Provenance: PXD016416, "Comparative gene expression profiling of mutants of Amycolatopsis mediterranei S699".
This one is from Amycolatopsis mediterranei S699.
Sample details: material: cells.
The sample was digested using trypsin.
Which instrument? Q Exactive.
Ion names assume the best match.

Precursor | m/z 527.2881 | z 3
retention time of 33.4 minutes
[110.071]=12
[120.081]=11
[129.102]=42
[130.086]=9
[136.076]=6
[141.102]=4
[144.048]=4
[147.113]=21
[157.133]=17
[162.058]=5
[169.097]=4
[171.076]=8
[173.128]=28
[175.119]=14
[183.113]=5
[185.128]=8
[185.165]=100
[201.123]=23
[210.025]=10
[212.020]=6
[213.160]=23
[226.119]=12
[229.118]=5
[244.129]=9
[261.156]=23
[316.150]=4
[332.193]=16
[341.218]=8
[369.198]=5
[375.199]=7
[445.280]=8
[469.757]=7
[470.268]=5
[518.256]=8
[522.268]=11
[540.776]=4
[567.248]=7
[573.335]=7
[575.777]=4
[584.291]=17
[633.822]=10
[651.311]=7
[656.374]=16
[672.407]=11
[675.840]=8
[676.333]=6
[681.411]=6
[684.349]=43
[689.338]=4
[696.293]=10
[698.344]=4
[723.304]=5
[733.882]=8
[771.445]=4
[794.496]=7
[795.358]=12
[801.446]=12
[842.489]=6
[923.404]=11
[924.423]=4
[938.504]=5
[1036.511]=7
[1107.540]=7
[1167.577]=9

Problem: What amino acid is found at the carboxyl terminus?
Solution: Lysine (K).

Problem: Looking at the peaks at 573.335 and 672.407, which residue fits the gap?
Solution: The match is valine (V): gap 99.072, residue mass 99.068.

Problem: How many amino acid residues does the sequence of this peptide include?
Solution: Residues: 14.

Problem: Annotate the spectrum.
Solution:
  147.113 y1
  261.156 y2
  332.193 y3
  445.280 y4
  573.335 y5
  672.407 y6
  801.446 y7
  938.504 y8
  469.757 y8++
  1167.577 y10
  584.291 y10++
  633.822 y11++
  684.349 y12++
  733.882 y13++
  213.160 b2
  129.102 y1-H2O
  130.086 y1-NH3
  244.129 y2-NH3
  575.777 y10-NH3++
  675.840 y12-NH3++
  185.165 a2
  157.133 int. LA-CO
  173.128 int. VT-CO
  183.113 int. VT-H2O
  185.128 int. LA
  201.123 int. VT
  229.118 int. EV
  316.150 int. TVD
  341.218 int. VQL
  110.071 H immonium

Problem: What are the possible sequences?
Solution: LVTVDNHEVQLANK
ID confidence: near certain
Alternative assignments: none in contention

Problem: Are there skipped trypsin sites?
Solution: No missed sites.

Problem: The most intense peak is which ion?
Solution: m/z 185.165 represents a2, namely the first 2 residues (LV), charge 1+, minus CO.